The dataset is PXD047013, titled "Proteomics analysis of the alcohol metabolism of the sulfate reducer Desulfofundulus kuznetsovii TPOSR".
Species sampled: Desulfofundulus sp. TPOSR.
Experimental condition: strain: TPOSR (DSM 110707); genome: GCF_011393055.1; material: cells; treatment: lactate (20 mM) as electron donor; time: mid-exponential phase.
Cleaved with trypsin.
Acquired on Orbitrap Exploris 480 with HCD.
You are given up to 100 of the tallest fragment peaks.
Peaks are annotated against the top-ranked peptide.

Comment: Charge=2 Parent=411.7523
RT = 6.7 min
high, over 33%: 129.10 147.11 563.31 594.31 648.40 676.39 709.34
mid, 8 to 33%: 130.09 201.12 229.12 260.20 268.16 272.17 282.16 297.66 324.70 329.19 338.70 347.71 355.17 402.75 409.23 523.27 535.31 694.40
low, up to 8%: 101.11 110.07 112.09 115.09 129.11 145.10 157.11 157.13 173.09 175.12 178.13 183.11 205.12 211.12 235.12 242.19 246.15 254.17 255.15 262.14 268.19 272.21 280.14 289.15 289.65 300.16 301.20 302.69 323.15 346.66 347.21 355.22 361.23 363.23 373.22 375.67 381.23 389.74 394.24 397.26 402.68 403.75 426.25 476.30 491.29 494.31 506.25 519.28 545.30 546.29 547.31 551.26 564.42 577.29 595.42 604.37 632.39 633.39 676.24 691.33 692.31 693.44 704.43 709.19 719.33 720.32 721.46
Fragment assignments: 147.11: y1+, 260.20: y2+, 397.26: y3+, 494.31: y4+, 721.46: y6+, 361.23: y6++, 173.09: b2+, 329.19: b3+, 426.25: b4+, 563.31: b5+, 282.16: b5++, 676.39: b6+, 338.70: b6++, 129.10: y1-H2O+, 130.09: y1-NH3+, 242.19: y2-H2O+, 633.39: y5-NH3+, 704.43: y6-NH3+, 545.30: b5-H2O+, 145.10: a2+, 301.20: a3+, 535.31: a5+, 648.40: a6+, 402.75: p-H2O++, 235.12: int. PH, 101.11: immonium K, 110.07: immonium H, 112.09: immonium R-NH3, 129.11: immonium R
Best match: TARPHLK (high)
Modified residues: none | Molecular formula: C36H63N13O9 | Calculated mass: 821.4872 Da | Bond coverage: 6 of 6 | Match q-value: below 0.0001 | Precursor neutral mass: 821.490 Da | Stretches of unproven order: none